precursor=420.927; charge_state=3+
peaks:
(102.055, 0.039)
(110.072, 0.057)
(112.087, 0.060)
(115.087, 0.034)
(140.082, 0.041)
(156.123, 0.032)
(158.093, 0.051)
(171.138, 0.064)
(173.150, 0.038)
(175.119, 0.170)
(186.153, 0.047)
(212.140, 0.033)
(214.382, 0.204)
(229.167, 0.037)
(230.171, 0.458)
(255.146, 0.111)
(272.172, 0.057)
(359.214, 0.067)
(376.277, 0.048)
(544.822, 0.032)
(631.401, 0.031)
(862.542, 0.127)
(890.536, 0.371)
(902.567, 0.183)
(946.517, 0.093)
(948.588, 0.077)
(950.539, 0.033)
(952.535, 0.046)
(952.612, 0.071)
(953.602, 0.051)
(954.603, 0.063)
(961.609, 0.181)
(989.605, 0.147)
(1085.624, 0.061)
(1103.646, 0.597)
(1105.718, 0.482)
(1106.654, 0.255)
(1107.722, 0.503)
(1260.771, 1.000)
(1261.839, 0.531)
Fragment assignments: 102.055 [E immonium], 112.087 [R-NH3 immonium], 158.093 [y1-NH3+], 175.119 [y1+], 230.171 [intact tag], 255.146 [y2-NH3+], 272.172 [y2+], 359.214 [b1+], 862.542 [a4+], 890.536 [b4+], 902.567 [y6+], 961.609 [a5+], 989.605 [b5+], 1260.771 [precursor+]
Leading candidate: (tmt)-ESSK(tmt)VPR, 0.98
Molecular formula: C49[13C]8H99N13[15N]2O16; Calculated mass: 1259.7603 Da; Explained intensity: 46%; Backbone bonds with an ion: 4 of 6; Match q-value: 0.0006; From protein: PH and SEC7 domain-containing protein 3 (PSD3, Q9NYI0); Residues: 336-342; Species: Homo sapiens; Order not shown by the fragments: S2-K4

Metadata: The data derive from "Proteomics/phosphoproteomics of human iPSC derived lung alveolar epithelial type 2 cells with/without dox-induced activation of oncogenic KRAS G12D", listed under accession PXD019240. The specimen is from Homo sapiens. Experimental condition: strain: iPSC line with NKX2-1 GFP and SFTPC tdTomato reporters; material: iPSC-derived alveolar epithelial type 2 cells; genotype: doxycycline-inducible KRAS G12D in AAVS1; extract: whole proteome; tmt mix: doxycycline vs vehicle. Proteolysis: trypsin. Mass spectrometer: Q Exactive HF-X. Fragments with a clear isotope pattern were recalculated as singly charged ions.